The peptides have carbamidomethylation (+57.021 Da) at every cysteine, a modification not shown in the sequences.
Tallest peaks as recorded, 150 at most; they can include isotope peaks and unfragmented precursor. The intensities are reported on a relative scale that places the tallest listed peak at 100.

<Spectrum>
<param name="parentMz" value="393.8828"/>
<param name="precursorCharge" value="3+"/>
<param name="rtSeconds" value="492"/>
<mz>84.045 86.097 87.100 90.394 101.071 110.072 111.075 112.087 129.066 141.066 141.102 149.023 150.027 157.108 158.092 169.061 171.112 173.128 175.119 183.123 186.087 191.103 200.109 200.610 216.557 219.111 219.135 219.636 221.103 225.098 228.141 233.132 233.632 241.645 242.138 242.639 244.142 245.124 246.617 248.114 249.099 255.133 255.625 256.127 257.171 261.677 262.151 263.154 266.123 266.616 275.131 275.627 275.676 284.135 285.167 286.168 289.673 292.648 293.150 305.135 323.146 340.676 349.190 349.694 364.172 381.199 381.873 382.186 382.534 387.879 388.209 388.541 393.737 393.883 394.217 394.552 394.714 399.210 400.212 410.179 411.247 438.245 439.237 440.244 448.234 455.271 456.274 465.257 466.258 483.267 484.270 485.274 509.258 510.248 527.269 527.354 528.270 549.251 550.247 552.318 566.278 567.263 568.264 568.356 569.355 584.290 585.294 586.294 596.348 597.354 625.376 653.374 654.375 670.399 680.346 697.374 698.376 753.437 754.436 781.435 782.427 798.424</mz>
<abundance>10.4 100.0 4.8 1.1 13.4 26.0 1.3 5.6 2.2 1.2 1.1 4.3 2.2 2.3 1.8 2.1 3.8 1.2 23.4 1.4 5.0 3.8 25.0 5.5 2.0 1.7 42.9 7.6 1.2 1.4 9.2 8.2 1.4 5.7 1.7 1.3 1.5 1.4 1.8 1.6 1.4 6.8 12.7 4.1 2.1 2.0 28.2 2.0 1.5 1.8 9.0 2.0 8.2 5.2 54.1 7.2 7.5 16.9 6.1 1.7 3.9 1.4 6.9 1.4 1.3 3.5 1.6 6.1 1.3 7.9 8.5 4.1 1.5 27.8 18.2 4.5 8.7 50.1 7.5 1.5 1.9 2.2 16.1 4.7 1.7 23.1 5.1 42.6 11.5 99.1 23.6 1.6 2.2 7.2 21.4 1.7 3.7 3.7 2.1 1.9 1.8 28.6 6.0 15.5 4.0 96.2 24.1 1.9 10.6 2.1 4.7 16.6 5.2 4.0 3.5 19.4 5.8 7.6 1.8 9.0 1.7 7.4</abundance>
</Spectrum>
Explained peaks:
- 86.097: imm. L/I
- 483.267: b5
- 584.290: y5
- 285.167: b3
- 399.210: y3
- 465.257: b5-H2O
- 567.263: y5-NH3
- 262.151: y2
- 393.883: precursor+++
- 110.072: imm. H
- 200.109: y3++
- 585.294: y5 isotope
- 484.270: b5 isotope
- 175.119: y1
- 455.271: a5
- 527.269: y4
- 697.374: y6
- 394.217: precursor+++ isotope
- 292.648: y5++
- 653.374: b7
- 439.237: y8-H2O++
- 568.356: a6
- 101.071: imm. Q
- 255.625: y4-NH3++
- 466.258: b5-H2O isotope
- 596.348: b6
- 84.045: imm. Q-NH3
- 781.435: b8
- 388.209: precursor-NH3+++
- 233.132: b5-H2O++
- 387.879: precursor-H2O+++
- 753.437: a8
- 400.212: y3 isotope
- 289.673: b6-H2O++
- 798.424: y7
- 286.168: b3 isotope
- 349.190: y6++
- 255.133: y4-H2O++
- 293.150: y5++ isotope
- 382.186: y3-NH3
- 568.264: y5-NH3 isotope
- 698.376: y6 isotope
- 112.087: imm. R-NH3
- 200.610: y3++ isotope
- 654.375: b7 isotope
- 284.135: y5-NH3++
- 456.274: a5 isotope
- 186.087: internal-GQ
- 87.100: imm. L/I isotope
- 625.376: a7
- 394.552: precursor+++ 2nd isotope
- 256.127: internal-GPT
- 388.541: precursor-NH3+++ isotope
- 569.355: a6 isotope
- 323.146: internal-GQH
- 191.103: y3-H2O++
- 171.112: internal-LG
- 528.270: y4 isotope
- 680.346: y6-NH3
- 381.199: y3-H2O
- 157.108: y1-H2O
- 509.258: y4-H2O
- 129.066: internal-AG
- 597.354: b6 isotope
- 257.171: a3
- 263.154: y2 isotope
- 586.294: y5 2nd isotope
- 754.436: a8 isotope
- 566.278: y5-H2O
- 158.092: y1-NH3
- 242.138: b5++
- 485.274: b5 2nd isotope
- 410.179: internal-GQHS
- 244.142: y2-H2O
- 266.123: internal-QH
- 349.694: y6++ isotope
- 233.632: b5-H2O++ isotope
- 340.676: y6-NH3++
- 225.098: internal-HS
- 245.124: y2-NH3
- 111.075: imm. H isotope
Ranked matches:
1. RAGPTLGQHSR: 99%
Modified residues: none
Error: -0.2 ppm
Matched intensity: 87%
Backbone bonds with an ion: 8 of 10
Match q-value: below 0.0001
Taxon: Frankia alni
Stretches of unproven order: R1-G3

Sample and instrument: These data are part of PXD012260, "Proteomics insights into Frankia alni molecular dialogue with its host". In terms of species, the sample is from Frankia alni ACN14a. Cleaved with trypsin. Instrument = Q Exactive.